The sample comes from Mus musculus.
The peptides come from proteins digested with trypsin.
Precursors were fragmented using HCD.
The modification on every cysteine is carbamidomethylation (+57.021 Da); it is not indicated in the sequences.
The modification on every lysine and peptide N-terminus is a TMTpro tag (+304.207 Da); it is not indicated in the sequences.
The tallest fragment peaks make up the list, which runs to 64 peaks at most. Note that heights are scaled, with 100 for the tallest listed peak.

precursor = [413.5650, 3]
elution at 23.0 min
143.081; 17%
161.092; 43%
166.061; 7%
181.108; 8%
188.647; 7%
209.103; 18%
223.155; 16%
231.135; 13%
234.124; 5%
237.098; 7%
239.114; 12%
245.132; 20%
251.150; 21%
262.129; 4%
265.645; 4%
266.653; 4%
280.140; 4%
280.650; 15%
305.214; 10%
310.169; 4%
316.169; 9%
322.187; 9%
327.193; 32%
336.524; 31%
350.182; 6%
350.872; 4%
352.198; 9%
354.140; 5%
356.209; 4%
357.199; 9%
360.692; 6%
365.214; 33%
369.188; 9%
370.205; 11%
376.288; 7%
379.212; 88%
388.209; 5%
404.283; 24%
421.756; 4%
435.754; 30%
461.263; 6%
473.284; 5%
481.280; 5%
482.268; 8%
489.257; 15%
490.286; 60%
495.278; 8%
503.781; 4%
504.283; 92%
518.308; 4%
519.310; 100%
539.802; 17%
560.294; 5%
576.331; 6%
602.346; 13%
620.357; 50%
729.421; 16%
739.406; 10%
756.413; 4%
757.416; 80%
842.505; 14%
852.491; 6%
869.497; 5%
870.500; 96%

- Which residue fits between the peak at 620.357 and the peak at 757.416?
  The peaks are 137.059 apart, matching histidine (H) with residue mass 137.059.

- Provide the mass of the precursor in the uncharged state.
  1237.673 Da [(m/z − 1.00728) × 3].

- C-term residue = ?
  A = alanine.

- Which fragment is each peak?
  161.09 -> y2 +AA, 369.19 -> y4 +HA, 482.27 -> y5 +I, 310.17 -> y6^2+ +H, 360.69 -> y7^2+ +T, 404.28 -> b1 +V, 519.31 -> b2 +D, 620.36 -> b3 +T, 757.42 -> b4 +H, 379.21 -> b4^2+, 870.50 -> b5 +I, 435.75 -> b5^2+, 504.28 -> b6^2+ +H, 539.80 -> b7^2+ +A, 143.08 -> y2-18, 602.35 -> b3-18, 739.41 -> b4-18, 370.21 -> b4-18^2+, 852.49 -> b5-18, 495.28 -> b6-18^2+, 376.29 -> a1, 729.42 -> a4, 842.51 -> a5, 181.11 -> HA-28 internal, 209.10 -> HA internal, 223.16 -> HI-28 internal, 239.11 -> TH internal, 251.15 -> HI internal, 280.14 -> HAA internal, 322.19 -> IHA internal, 352.20 -> THI internal, 354.14 -> DTH internal, 388.21 -> HIH internal, 489.26 -> THIH internal, 305.21 -> cleaved tag

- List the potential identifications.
  - VDTHIHAAA: 99%

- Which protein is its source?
  AMP deaminase 1 (Ampd1, Q3V1D3), residues 298 to 306; it is shared, with other genes numbering 1.

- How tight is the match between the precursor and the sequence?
  m/z calculated: 413.5653. Resulting error: -0.6 ppm.

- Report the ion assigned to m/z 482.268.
  The peak at m/z 482.268 is the ion y5, which here means the last 5 residues (IHAAA), charge 1+.